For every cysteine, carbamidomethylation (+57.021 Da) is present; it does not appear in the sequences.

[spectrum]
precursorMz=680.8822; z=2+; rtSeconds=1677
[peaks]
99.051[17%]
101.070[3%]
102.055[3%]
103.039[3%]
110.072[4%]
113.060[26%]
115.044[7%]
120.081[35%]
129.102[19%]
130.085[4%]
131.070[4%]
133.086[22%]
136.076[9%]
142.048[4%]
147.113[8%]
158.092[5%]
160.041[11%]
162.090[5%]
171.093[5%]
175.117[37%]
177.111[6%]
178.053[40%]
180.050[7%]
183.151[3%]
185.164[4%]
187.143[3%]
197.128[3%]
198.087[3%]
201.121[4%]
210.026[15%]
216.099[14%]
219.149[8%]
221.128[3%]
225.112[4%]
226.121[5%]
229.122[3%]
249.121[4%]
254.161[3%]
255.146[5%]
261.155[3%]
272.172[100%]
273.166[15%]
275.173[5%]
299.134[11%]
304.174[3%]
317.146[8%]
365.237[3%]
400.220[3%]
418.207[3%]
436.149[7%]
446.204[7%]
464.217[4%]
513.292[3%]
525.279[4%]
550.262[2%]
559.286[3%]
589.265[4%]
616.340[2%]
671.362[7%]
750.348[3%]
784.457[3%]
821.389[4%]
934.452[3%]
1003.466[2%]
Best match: TNTFIIGVKDPR (99%)
Mods: none
Elemental formula: C61H101N17O18
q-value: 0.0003
From protein: Glutathione hydrolase 7 (Ggt7, Q99JP7)
Stretches of unproven order: T1-N2, I6-D10
Peak annotations: 175.12 [y1 +R], 272.17 [y2 +P], 784.46 [y7], 216.10 [b2 +TN], 317.15 [b3 +T], 464.22 [b4 +F], 158.09 [y1-NH3], 254.16 [y2-H2O], 255.15 [y2-NH3], 198.09 [b2-H2O], 299.13 [b3-H2O], 446.20 [b4-H2O], 559.29 [b5-H2O], 221.13 [int TF-CO], 249.12 [int TF], 400.22 [int GVKD], 120.08 [Imm-F]

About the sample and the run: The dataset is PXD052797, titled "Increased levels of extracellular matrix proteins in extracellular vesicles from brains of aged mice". The sample was sourced from Mus musculus. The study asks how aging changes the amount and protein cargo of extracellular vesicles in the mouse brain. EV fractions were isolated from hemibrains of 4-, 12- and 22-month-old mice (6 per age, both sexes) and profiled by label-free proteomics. Conditions of this sample: strain: C57BL/6J; material: brain extracellular vesicles. Digestion of the proteins employed trypsin. Instrument = Q Exactive HF.